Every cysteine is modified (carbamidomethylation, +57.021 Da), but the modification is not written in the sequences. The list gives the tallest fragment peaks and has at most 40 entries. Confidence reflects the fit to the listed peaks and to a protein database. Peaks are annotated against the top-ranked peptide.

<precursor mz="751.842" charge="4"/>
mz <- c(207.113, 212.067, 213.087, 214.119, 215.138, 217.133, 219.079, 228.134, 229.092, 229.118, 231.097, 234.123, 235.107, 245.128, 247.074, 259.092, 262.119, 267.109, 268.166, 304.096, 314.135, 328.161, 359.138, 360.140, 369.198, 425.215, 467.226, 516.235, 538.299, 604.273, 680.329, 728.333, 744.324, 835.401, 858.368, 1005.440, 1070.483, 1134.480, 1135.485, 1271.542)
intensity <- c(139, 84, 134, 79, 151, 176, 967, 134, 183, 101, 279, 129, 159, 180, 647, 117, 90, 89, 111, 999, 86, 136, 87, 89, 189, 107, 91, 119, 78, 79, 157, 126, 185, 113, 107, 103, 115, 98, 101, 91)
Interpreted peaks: 369.198 -> y3 +GHR; 516.235 -> y4 +M[Oxidation]; 744.324 -> y6 +PM; 858.368 -> y7 +N; 1005.440 -> y8 +F; 1134.480 -> y9 +E; 1271.542 -> y10 +H; 835.401 -> y14²⁺; 247.074 -> b2 +DM; 304.096 -> b3 +G; 680.329 -> y6-CH4SO; 1070.483 -> y9-CH4SO; 219.079 -> a2; 213.087 -> int TE-H2O; 214.119 -> int NV; 228.134 -> int LN; 229.092 -> int NN; 231.097 -> int TE; 234.123 -> int FN-CO; 259.092 -> int EE; 262.119 -> int FN; 267.109 -> int HE; 328.161 -> int NNV; 360.140 -> int TEE; 467.226 -> int SLHE; 1135.485 -> y9 13C
Sequence: DMGMTTEELNNVVVSLHEFNPMM[Oxidation]GHR, probability 0.80; else DMGMTTEELNNVVVSLHEFNPM[Oxidation]MGHR, probability 0.10

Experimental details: Digestion enzyme: trypsin. The measurements used Q Exactive as the mass spectrometer and HCD for fragmentation.